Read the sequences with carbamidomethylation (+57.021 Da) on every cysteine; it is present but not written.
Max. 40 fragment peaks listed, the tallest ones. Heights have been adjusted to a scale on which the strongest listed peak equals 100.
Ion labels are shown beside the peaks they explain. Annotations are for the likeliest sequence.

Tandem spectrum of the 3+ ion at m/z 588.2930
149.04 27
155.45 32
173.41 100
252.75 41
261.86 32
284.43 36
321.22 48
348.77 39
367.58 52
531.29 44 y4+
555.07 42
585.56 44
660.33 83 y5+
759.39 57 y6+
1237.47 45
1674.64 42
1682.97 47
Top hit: AEEFLDWLVEQVER
ID confidence: 0.60
Lower-ranked matches: something else (0.40)

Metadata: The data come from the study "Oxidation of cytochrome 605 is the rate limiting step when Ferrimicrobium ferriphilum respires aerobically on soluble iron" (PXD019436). The sample material stems from Ferrimicrobium acidiphilum DSM 19497. The sample: strain: DSM 19497; material: cells. Protein digestion was performed with trypsin. Spectra were recorded on Orbitrap Fusion using HCD fragmentation.